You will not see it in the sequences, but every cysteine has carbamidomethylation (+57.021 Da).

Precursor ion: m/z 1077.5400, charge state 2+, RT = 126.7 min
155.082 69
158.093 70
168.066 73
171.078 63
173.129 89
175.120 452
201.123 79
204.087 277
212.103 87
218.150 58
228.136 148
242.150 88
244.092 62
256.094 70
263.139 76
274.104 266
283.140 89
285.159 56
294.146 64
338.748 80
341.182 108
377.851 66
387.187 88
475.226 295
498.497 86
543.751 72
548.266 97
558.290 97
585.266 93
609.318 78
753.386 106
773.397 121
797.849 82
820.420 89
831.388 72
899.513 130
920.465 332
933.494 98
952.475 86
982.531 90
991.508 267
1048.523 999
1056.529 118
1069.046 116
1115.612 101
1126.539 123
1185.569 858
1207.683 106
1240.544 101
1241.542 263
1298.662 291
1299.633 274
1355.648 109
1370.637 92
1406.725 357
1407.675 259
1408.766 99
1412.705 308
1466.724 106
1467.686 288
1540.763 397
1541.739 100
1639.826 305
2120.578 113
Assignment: GDTLQVQNIHGAFNALGGADR
Probability: 99%
Calculated monoisotopic mass: 2153.0614 Da; Precursor error: +1.9 ppm; Backbone bonds with an ion: 13 of 20; Protein match: Endoplasmic reticulum-Golgi intermediate compartment protein 1 (ERGIC1, Q969X5); Location: 156-176; Order taken from the database: G1-T3, N14-L16, G17-D20
Fragment matches:
175.120,y1
475.226,y5
773.397,y8
920.465,y9
991.508,y10
1048.523,y11
1185.569,y12
1298.662,y13
1412.705,y14
1540.763,y15
1639.826,y16
820.420,y16(2+)
274.104,b3
387.187,b4
158.093,y1-NH3
256.094,b3-H2O
952.475,b9-NH3
228.136,int QV
242.150,int LQ
244.092,int GAD

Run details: The sample material stems from Homo sapiens. Conditions of this sample: material: colon mucosa biopsy (sigmoid); clinical group: ulcerative colitis (non-inflamed tissue); method: nanoLC C18, Q Exactive Plus, positive DDA, label-free. Fragmentation was carried out by HCD.